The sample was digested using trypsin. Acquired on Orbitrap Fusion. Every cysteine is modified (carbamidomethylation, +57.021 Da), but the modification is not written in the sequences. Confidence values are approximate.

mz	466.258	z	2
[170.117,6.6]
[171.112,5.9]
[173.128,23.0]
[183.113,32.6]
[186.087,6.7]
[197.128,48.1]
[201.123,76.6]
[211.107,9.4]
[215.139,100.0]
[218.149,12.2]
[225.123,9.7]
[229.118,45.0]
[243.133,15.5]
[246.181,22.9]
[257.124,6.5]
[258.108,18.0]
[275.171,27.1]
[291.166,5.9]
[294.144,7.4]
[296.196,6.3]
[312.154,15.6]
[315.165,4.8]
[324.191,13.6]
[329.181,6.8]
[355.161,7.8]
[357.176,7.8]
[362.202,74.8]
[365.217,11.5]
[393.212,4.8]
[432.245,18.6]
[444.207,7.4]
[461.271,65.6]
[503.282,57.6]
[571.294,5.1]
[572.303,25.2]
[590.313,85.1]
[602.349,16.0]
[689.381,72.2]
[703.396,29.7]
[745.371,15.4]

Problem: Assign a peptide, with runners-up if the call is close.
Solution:
1. EVTVAGEVK (0.95)

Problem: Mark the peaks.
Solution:
mz,ion
201.123,a2
211.107,b2-H2O
229.118,b2
246.181,y2
258.108,int AGE
312.154,b3-H2O
329.181,int TVAG
357.176,int VAGE
432.245,y4
503.282,y5
602.349,y6
703.396,y7
Likely also present: EIVEVSGAK (2+, m/z 466.26): y2 218.149, b2 243.133, y3 275.171, y4 362.202, y5 461.271, y6 590.313, y7 689.381